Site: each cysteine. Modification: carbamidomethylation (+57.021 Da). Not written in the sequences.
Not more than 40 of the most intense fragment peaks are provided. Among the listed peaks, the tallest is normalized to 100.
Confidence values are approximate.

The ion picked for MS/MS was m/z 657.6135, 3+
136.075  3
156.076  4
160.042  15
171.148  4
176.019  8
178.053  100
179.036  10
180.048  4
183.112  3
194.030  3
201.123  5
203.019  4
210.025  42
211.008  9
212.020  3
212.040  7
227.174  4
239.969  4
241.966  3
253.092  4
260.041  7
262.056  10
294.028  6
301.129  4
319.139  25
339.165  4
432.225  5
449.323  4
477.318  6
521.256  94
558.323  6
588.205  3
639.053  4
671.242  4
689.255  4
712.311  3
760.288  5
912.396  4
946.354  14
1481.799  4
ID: DHDGYTAADLAEFNGHTH
Confidence: 0.90
PTMs: none
Molecular formula: C84H115N25O31
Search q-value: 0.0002
Protein: Espin (Espn, Q9ET47)
Neutral mass: 1969.819 Da
Peptide ends: one end was not made by the enzyme
Order not fixed by the main ion series: D1-H2, D3-Y5, A8-D9, A11-E12, F13-T17
Annotated peaks: 156.076 y1 +H, 712.311 y6, 912.396 y8 +AE, 253.092 b2 +DH, 588.205 b5 +DGY, 689.255 b6 +T, 760.288 b7 +A, 946.354 b9 +AD, 671.242 b6-H2O, 136.075 immonium Y

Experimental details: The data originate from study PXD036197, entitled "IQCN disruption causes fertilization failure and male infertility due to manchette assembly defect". The sample material stems from Mus musculus. Digestion: trypsin. The data come from Q Exactive HF. Processing: isotope clusters collapsed and converted to charge 1; other peaks left as measured.